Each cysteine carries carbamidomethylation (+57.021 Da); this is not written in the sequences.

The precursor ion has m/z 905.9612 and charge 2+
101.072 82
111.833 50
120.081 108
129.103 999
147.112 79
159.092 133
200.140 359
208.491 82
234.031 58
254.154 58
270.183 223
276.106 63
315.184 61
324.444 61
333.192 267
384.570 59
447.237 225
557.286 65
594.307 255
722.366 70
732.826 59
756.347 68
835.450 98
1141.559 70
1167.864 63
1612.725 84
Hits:
1. AKLDENSAFLQFNWK (confidence 99%)
PTMs: none; Formula: C84H123N21O24; Mass error: +1.6 ppm; Cleavages seen: 8 of 14; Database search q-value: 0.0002; Organism: Homo sapiens; Precursor neutral mass: 1809.908 Da; Order taken from the database: A1-K2, L3-E5, N6-F9
Peak labels:
m/z 101.072: imm. Q
m/z 120.081: imm. F
m/z 129.103: y1-H2O+
m/z 147.112: y1+
m/z 159.092: imm. W
m/z 200.140: b2+
m/z 315.184: y2-H2O+
m/z 333.192: y2+
m/z 447.237: y3+
m/z 557.286: b5+
m/z 594.307: y4+
m/z 722.366: y5+
m/z 835.450: y6+

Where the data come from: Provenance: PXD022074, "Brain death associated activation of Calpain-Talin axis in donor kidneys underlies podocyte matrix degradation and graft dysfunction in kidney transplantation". Origin (species): Homo sapiens. Recorded for this sample: run type: fraction series; material: kidney cortex biopsy, pooled; fraction: gel slice 04. Protease for the digest: trypsin. Instrument | Q Exactive HF.